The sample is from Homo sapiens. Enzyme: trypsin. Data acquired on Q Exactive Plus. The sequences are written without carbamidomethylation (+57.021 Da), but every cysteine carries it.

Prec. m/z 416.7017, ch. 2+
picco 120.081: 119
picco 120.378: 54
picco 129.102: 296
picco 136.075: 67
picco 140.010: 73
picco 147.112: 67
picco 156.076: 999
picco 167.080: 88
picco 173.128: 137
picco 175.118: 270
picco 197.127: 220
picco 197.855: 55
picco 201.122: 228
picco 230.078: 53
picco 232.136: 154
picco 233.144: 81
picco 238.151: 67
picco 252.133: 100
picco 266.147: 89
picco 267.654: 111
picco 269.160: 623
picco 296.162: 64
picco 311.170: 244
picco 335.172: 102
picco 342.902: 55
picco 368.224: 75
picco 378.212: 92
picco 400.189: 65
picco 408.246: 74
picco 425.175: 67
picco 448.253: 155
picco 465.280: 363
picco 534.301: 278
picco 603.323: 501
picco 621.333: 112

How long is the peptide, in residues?
7 residues in total.

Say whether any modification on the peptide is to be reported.
Yes - phosphorylation on S3.

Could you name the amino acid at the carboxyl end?
H, that is, histidine.

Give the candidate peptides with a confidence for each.
LSS(ph)PVLH (confidence 98%)

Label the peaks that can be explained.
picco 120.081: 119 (n/a)
picco 120.378: 54 (n/a)
picco 129.102: 296 (n/a)
picco 136.075: 67 (n/a)
picco 140.010: 73 (n/a)
picco 147.112: 67 (n/a)
picco 156.076: 999 (y_1)
picco 167.080: 88 (n/a)
picco 173.128: 137 (a_2)
picco 175.118: 270 (n/a)
picco 197.127: 220 (internal PV)
picco 197.855: 55 (n/a)
picco 201.122: 228 (b_2)
picco 230.078: 53 (n/a)
picco 232.136: 154 (n/a)
picco 233.144: 81 (y_4^2)
picco 238.151: 67 (n/a)
picco 252.133: 100 (n/a)
picco 266.147: 89 (n/a)
picco 267.654: 111 (y_5-H3PO4^2)
picco 269.160: 623 (y_2)
picco 296.162: 64 (n/a)
picco 311.170: 244 (y_6-H3PO4^2)
picco 335.172: 102 (n/a)
picco 342.902: 55 (n/a)
picco 368.224: 75 (y_3)
picco 378.212: 92 (n/a)
picco 400.189: 65 (n/a)
picco 408.246: 74 (n/a)
picco 425.175: 67 (n/a)
picco 448.253: 155 (n/a)
picco 465.280: 363 (y_4)
picco 534.301: 278 (y_5-H3PO4)
picco 603.323: 501 (n/a)
picco 621.333: 112 (y_6-H3PO4)

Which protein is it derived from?
Drebrin (DBN1, Q16643), residues 140 to 146.

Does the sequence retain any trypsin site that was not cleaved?
None were missed.